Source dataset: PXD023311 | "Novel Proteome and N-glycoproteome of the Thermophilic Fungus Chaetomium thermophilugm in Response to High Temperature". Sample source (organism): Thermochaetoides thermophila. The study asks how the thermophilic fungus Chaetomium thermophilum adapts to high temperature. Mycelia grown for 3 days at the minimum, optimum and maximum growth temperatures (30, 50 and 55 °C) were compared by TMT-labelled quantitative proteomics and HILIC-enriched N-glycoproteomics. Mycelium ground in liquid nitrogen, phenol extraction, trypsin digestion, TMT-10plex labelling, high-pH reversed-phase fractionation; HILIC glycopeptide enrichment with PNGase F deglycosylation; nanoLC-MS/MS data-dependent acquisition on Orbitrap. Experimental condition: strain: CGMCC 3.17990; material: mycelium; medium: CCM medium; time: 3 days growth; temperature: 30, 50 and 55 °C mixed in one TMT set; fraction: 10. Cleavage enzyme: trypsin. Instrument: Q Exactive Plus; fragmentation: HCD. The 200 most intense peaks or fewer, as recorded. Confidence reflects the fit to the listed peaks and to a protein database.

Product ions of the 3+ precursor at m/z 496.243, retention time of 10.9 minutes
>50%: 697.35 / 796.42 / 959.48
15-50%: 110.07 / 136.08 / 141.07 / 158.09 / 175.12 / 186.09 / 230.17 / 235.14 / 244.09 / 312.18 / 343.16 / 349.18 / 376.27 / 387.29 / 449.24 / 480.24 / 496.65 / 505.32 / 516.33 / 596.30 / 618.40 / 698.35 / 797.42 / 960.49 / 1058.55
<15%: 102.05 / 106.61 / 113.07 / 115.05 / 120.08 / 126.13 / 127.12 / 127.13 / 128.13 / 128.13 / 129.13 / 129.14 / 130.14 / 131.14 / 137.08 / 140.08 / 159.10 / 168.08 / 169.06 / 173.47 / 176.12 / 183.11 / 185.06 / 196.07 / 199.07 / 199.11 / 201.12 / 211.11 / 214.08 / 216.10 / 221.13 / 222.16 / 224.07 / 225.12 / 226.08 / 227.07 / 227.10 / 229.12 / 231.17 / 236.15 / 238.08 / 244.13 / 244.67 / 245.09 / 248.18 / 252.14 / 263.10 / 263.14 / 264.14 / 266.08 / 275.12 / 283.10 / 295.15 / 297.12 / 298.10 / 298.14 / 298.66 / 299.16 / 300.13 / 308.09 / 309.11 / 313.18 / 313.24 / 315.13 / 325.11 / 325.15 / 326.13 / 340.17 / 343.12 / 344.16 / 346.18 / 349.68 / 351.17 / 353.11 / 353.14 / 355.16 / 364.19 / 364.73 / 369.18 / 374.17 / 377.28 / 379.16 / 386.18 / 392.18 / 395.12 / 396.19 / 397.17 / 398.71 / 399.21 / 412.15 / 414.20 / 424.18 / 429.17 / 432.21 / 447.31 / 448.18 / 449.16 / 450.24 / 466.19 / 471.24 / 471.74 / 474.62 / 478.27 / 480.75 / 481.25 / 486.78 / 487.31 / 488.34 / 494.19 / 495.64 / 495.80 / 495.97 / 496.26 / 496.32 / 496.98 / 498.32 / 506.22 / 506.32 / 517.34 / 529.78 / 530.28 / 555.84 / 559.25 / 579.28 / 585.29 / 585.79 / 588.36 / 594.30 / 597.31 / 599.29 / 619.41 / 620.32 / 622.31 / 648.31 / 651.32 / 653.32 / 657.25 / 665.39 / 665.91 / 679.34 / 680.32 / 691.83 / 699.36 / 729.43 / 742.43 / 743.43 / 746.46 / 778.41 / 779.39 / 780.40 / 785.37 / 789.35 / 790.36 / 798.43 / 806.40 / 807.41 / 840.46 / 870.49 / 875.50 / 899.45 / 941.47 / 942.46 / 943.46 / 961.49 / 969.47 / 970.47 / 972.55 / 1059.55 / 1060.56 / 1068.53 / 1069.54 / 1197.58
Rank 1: NANEVYVTFHHR - near certain, 99%
Modifications: none; Formula: C66H95N21O19; Calculated monoisotopic mass: 1485.7113 Da; Bonds covered: 10 of 11; Species: Chaetomium thermophilum; Observed mass: 1485.707 Da; Order not fixed by the main ion series: N1-A2
Fragment assignments:
* 175.12 = y(1)
* 312.18 = y(2)
* 449.24 = y(3)
* 225.12 = y(3)++
* 596.30 = y(4)
* 298.66 = y(4)++
* 697.35 = y(5)
* 349.18 = y(5)++
* 796.42 = y(6)
* 398.71 = y(6)++
* 959.48 = y(7)
* 480.24 = y(7)++
* 1058.55 = y(8)
* 529.78 = y(8)++
* 594.30 = y(9)++
* 651.32 = y(10)++
* 186.09 = b(2)
* 300.13 = b(3)
* 429.17 = b(4)
* 295.15 = y(2)-NH3
* 432.21 = y(3)-NH3
* 579.28 = y(4)-NH3
* 679.34 = y(5)-H2O
* 680.32 = y(5)-NH3
* 340.17 = y(5)-H2O++
* 778.41 = y(6)-H2O
* 779.39 = y(6)-NH3
* 941.47 = y(7)-H2O
* 942.46 = y(7)-NH3
* 471.24 = y(7)-H2O++
* 585.29 = y(9)-H2O++
* 168.08 = b(2)-H2O
* 169.06 = b(2)-NH3
* 283.10 = b(3)-NH3
* 412.15 = b(4)-NH3
* 158.09 = a(2)
* 183.11 = internal VT-H2O
* 201.12 = internal VT
* 211.11 = internal EV-H2O
* 216.10 = internal NE-CO
* 226.08 = internal NE-H2O
* 229.12 = internal EV
* 235.14 = internal VY-CO
* 244.09 = internal NE
* 263.14 = internal VY
* 275.12 = internal HH
* 297.12 = internal ANE-H2O
* 315.13 = internal ANE
* 343.16 = internal NEV
* 346.18 = internal YVT-H2O
* 364.19 = internal YVT
* 374.17 = internal EVY-H2O
* 386.18 = internal TFH
* 392.18 = internal EVY
* 414.20 = internal ANEV
* 506.22 = internal NEVY
* 102.05 = immonium E
* 110.07 = immonium H
* 120.08 = immonium F
* 136.08 = immonium Y
* 126.13 = reporter
* 127.12 = reporter
* 127.13 = reporter
* 128.13 = reporter
* 128.13 = reporter
* 129.13 = reporter
* 129.14 = reporter
* 130.14 = reporter
* 131.14 = reporter
* 137.08 = immonium Y iso1
* 159.10 = a(2) iso1
* 176.12 = y(1) iso1
* 236.15 = internal VY-CO iso1
* 245.09 = internal NE iso1
* 264.14 = internal VY iso1
* 299.16 = y(4)++ iso1
* 313.18 = y(2) iso1
* 344.16 = internal NEV iso1
* 349.68 = y(5)++ iso1
* 399.21 = y(6)++ iso1
* 450.24 = y(3) iso1
* 471.74 = y(7)-H2O++ iso1
* 480.75 = y(7)++ iso1
* 481.25 = y(7)++ iso2
* 530.28 = y(8)++ iso1
* 585.79 = y(9)-H2O++ iso1
* 597.31 = y(4) iso1
* 698.35 = y(5) iso1
* 699.36 = y(5) iso2
* 780.40 = y(6)-NH3 iso1
* 797.42 = y(6) iso1
* 798.43 = y(6) iso2
* 943.46 = y(7)-NH3 iso1
* 960.49 = y(7) iso1
* 961.49 = y(7) iso2
* 1059.55 = y(8) iso1
* 1060.56 = y(8) iso2